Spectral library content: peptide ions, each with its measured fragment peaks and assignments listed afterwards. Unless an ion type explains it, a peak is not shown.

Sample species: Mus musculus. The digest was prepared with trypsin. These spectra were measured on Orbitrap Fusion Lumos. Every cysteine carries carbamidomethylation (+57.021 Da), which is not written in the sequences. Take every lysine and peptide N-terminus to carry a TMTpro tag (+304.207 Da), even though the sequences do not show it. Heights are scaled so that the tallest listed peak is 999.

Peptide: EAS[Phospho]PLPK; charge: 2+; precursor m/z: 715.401
305.21 296 intact tag
434.26 330 b1
451.32 347 y1
505.29 113 b2
548.37 999 y2
574.32 374 b3-H3PO4
666.41 493 p-H3PO4^2+
758.51 213 y4
784.45 172 b5-H3PO4
Match probability: 99%

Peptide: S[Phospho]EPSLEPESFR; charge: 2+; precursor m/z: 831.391
175.12 449 y1
305.21 276 intact tag
409.22 271 y3
618.29 177 y5-NH3
635.31 999 y5
929.49 217 b6-H3PO4
1061.52 912 y9
1190.56 165 y10
Match probability: 99%

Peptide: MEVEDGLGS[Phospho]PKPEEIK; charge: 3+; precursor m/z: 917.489
245.08 153 int. ED
305.21 475 intact tag
436.26 165 b1
451.32 999 y1
565.30 248 b2
664.37 150 b3
793.41 91 b4
867.47 133 b11-H3PO4^2+
873.02 135 y11-H3PO4^2+
884.83 185 p-H3PO4^3+
908.43 416 b5
919.54 673 y5
965.46 113 b6
1078.54 121 b7
1204.58 204 b9-H3PO4
Match probability: 99%